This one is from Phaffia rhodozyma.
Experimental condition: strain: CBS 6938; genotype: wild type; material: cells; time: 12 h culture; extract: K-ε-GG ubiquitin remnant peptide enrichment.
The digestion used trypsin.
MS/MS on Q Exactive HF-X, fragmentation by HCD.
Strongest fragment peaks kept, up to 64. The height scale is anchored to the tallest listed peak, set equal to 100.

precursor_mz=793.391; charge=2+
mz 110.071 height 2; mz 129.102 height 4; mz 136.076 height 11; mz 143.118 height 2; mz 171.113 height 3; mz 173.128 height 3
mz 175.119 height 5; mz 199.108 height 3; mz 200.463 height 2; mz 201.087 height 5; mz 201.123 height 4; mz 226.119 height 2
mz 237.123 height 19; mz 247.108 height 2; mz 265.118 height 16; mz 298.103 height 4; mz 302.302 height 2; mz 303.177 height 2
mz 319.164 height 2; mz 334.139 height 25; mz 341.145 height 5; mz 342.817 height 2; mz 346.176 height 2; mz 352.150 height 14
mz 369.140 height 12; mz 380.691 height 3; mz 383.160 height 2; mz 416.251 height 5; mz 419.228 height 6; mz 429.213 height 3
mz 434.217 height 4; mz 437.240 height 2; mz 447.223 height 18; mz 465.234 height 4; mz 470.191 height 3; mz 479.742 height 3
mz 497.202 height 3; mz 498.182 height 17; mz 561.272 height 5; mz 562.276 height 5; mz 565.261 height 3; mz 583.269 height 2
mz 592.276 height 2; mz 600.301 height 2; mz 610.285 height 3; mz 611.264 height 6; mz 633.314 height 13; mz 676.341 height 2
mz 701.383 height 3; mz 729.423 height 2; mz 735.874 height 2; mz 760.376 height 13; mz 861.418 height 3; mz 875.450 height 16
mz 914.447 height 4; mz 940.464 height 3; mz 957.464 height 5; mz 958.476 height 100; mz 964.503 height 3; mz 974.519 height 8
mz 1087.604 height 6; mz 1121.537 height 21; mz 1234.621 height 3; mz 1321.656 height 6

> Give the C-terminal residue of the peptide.
Arginine [R].

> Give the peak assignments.
175.119 is y1 +R; 760.376 is y6; 380.691 is y6^2; 861.418 is y7 +T; 958.476 is y8 +P; 479.742 is y8^2; 1121.537 is y9 +Y; 561.272 is y9^2; 1234.621 is y10 +L; 1321.656 is y11 +S; 265.118 is b2 +TY; 352.150 is b3 +S; 465.234 is b4 +L; 940.464 is y8-H2O; 247.108 is b2-H2O; 334.139 is b3-H2O; 447.223 is b4-H2O; 610.285 is b5-H2O; 237.123 is a2; 437.240 is a4; 171.113 is PT-CO internal; 173.128 is SL-CO internal; 199.108 is PT internal; 201.123 is SL internal; 136.076 is imm Y

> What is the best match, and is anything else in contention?
TYSLYPTPVQTC[+57.0215]R
Confidence: 99%

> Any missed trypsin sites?
There are none.

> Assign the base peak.
Ion y8 is the peak at m/z 958.476: the last 8 residues (PTPVQTCR), charge 1+.